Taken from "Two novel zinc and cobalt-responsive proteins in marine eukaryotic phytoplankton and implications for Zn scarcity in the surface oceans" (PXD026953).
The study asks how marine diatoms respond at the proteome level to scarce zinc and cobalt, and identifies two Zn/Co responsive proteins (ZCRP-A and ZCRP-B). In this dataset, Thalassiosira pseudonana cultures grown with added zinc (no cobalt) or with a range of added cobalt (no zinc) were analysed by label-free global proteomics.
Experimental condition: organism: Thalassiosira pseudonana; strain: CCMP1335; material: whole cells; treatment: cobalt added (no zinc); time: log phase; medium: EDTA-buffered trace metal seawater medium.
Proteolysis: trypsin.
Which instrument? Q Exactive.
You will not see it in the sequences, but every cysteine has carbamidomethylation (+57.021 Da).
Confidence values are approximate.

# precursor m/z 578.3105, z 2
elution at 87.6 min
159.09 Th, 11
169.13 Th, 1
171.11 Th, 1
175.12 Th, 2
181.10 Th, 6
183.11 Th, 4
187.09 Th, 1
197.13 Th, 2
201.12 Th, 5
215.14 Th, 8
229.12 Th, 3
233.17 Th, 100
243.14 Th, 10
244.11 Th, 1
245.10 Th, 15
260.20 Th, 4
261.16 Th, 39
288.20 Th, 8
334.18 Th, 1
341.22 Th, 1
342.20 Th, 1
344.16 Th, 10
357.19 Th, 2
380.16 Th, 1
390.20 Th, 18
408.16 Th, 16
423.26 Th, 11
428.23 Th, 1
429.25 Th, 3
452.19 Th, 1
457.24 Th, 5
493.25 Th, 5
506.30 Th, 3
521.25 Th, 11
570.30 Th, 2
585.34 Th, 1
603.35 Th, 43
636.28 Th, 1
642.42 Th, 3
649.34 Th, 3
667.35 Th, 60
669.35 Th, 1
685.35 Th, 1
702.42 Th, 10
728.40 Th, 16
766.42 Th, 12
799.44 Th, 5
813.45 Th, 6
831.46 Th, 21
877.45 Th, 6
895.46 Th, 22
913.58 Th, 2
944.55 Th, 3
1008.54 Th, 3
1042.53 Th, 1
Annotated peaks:
  169.13 int(VP-28)
  197.13 int(VP)
  201.12 int(EV-28)
  215.14 int(LE-28)
  229.12 int(EV)
  233.17 a2
  243.14 int(LE)
  245.10 int(PM[+15.9949])
  260.20 y2
  261.16 b2
  334.18 y5^2
  342.20 int(LEV)
  390.20 b3
  408.16 int(PM[+15.9949]Y)
  423.26 y3
  506.30 y4-64
  521.25 int(PM[+15.9949]YL)
  570.30 y4
  603.35 y5-64
  667.35 y5
  702.42 y6-64
  766.42 y6
  831.46 y7-64
  877.45 y7-18
  895.46 y7
  944.55 y8-64
  1008.54 y8
Possible sequences:
* FLEVPM[+15.9949]YLK (almost certain)
Modified residues: oxidation on M6 | Monoisotopic mass: 1154.6046 Da | Share of listed intensity explained: 80% | Bonds covered: 7 of 8 | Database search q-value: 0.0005 | Protein: Chitin-binding type-1 domain-containing protein (THAPS_12594, B5YLV4)